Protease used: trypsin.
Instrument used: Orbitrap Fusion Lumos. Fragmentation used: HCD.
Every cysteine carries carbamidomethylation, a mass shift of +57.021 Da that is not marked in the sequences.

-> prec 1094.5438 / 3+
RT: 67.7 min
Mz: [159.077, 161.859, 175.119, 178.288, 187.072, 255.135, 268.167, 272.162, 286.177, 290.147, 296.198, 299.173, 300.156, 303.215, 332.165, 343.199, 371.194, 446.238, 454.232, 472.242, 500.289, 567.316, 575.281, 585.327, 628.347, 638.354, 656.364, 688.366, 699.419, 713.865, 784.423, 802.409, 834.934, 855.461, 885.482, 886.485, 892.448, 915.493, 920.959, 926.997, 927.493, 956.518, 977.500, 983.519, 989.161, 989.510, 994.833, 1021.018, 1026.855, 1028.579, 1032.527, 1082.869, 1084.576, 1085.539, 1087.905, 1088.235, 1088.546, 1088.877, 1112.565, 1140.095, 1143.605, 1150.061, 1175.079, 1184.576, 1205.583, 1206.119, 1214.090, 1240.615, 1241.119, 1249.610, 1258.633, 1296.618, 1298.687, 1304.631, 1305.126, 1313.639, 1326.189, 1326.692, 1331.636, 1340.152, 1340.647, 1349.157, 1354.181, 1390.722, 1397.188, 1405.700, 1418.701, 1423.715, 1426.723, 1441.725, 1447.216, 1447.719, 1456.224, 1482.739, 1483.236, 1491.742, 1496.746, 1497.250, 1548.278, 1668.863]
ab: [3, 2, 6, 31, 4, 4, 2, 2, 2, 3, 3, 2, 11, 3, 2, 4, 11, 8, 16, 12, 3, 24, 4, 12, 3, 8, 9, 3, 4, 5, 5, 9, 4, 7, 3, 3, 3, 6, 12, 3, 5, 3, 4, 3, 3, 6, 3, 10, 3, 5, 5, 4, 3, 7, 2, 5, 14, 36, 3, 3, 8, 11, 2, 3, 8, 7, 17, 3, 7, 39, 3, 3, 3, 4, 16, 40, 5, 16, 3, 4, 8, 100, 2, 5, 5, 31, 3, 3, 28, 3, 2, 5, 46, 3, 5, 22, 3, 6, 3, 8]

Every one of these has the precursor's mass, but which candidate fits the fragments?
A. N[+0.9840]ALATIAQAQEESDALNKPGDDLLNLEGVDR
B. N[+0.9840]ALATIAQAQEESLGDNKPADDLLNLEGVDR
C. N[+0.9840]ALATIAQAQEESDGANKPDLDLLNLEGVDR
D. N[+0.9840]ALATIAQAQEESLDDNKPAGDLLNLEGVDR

Choice B, N[+0.9840]ALATIAQAQEESLGDNKPADDLLNLEGVDR. Matched b and y fragment ions: 37 for A, 44 for B, 36 for C and 38 for D.

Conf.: confident
Peak labels: a2 at 159.08; y1 at 175.12; b2 at 187.07; int(LAT-H2O) at 268.17; a3 at 272.16; int(LAT) at 286.18; y2 at 290.15; b3 at 300.16; a4 at 343.20; b4 at 371.19; y4 at 446.24; b5-H2O at 454.23; b5 at 472.24; b6-H2O at 567.32; y5 at 575.28; b6 at 585.33; b7-H2O at 638.35; b7 at 656.36; y6 at 688.37; y13^2 at 713.87; b8 at 784.42; y7 at 802.41; y15^2 at 834.93; b9 at 855.46; y16^2 at 892.45; y8 at 915.49; y17^2 at 920.96; y18^2 at 977.50; b10 at 983.52; y28^3 at 994.83; y19^2 at 1021.02; y9 at 1028.58; y29^3 at 1032.53; y20^2 at 1085.54; prec-H2O^3 at 1088.55; prec-NH3^3 at 1088.88; b11 at 1112.57; y10 at 1143.61; y21^2 at 1150.06; b23-H2O^2 at 1175.08; y22-NH3^2 at 1205.58; y22^2 at 1214.09; b24^2 at 1240.62; b24^2 iso1 at 1241.12; y23^2 at 1249.61; y11 at 1258.63; y24-H2O^2 at 1304.63; y24-NH3^2 at 1305.13; y24^2 at 1313.64; y25-H2O^2 at 1340.15; y25-NH3^2 at 1340.65; y25^2 at 1349.16; b26^2 at 1354.18; y26-NH3^2 at 1397.19; y26^2 at 1405.70; b27^2 at 1418.70; b14-H2O at 1423.72; y13 at 1426.72; b14 at 1441.73; b28^2 at 1447.22; y27-NH3^2 at 1447.72; y27^2 at 1456.22; y28-H2O^2 at 1482.74; y28-NH3^2 at 1483.24; y28^2 at 1491.74; b29^2 at 1496.75; b29^2 iso1 at 1497.25; y29^2 at 1548.28; y15 at 1668.86